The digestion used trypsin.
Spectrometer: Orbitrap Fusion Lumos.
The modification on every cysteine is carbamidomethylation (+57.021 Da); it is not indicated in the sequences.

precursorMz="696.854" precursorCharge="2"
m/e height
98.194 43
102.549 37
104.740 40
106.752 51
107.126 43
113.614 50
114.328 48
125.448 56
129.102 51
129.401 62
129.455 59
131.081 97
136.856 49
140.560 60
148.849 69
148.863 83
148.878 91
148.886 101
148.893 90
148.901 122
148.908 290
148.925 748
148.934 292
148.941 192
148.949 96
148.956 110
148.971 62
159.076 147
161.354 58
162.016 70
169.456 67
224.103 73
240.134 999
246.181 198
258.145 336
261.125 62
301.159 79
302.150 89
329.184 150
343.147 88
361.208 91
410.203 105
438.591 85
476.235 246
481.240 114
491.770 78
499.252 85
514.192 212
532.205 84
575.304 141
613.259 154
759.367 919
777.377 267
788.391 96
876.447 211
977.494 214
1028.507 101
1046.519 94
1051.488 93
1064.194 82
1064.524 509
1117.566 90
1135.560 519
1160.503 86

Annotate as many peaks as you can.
{"y2 +VK": 246.181, "y3 +D": 361.208, "y4 +D": 476.235, "y5 +V": 575.304, "y6 +W[+15.9949]": 777.377, "y7 +V": 876.447, "y8 +T": 977.494, "y9 +S": 1064.524, "y10 +A": 1135.560, "b2 +AS": 159.076, "b3 +V": 258.145, "b4 +A": 329.184, "y1-H2O": 129.102, "y6-H2O": 759.367, "y9-H2O": 1046.519, "b3-H2O": 240.134, "b6-H2O": 499.252, "a2": 131.081, "int. VW[+15.9949]": 302.150, "int. W[+15.9949]VDD": 532.205}

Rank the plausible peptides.
ASVASTVW[+15.9949]VDDVK, 90%